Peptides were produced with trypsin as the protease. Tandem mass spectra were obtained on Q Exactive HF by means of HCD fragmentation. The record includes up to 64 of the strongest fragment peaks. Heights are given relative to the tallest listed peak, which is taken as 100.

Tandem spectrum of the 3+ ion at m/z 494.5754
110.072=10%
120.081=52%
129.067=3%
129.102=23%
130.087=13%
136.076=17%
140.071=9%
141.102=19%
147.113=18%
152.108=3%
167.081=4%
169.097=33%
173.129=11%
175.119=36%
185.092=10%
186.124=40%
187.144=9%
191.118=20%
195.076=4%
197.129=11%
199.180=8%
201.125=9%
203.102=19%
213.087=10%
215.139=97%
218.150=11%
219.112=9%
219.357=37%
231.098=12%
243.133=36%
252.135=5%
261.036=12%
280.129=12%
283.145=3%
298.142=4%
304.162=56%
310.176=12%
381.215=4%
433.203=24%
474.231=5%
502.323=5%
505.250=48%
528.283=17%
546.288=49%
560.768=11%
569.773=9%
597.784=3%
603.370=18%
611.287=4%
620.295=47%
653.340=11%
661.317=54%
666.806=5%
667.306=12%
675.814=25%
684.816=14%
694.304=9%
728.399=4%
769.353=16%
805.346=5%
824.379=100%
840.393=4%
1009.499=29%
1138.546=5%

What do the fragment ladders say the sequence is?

Converting the precursor at m/z 494.5754 (3+) to neutral mass gives 1480.704 Da.

y ions: C-terminus first, starting mass water plus a proton (19.018):
y1 175.119: +156.101 = R
y2 304.162: +129.043 = E
y3 433.203: +129.041 = E
y4 546.288: +113.085 = L/I
y5 661.317: +115.029 = D
y6 824.379: +163.062 = Y
y7 1009.499: +185.120 = K(+57.02)
y8 1138.546: +129.047 = E
Last y -> MH+ (whole peptide): 343.17 = a gap, left open

Partial sequence: <gap 343.17>EK[+57.0215]YDLEER. L = Leu or Ile.

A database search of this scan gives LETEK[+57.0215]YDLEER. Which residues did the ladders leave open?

LET accounts for the 343.17 gap (calc. 343.174).
Peptide mass: 1480.705 Da (calculated).

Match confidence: fairly confident, 90%
Fragment annotation: 136.076 immonium Y, 175.119 y1, 203.102 internal-ET-28, 213.087 internal-ET-18, 215.139 a2, 231.098 internal-ET, 243.133 b2, 304.162 y2, 433.203 y3, 505.250 y7(2+), 528.283 y4-18, 546.288 y4, 560.768 y8-18(2+), 569.773 y8(2+), 611.287 y9-18(2+), 620.295 y9(2+), 661.317 y5, 675.814 y10-18(2+), 684.816 y10(2+), 824.379 y6, 1009.499 y7, 1138.546 y8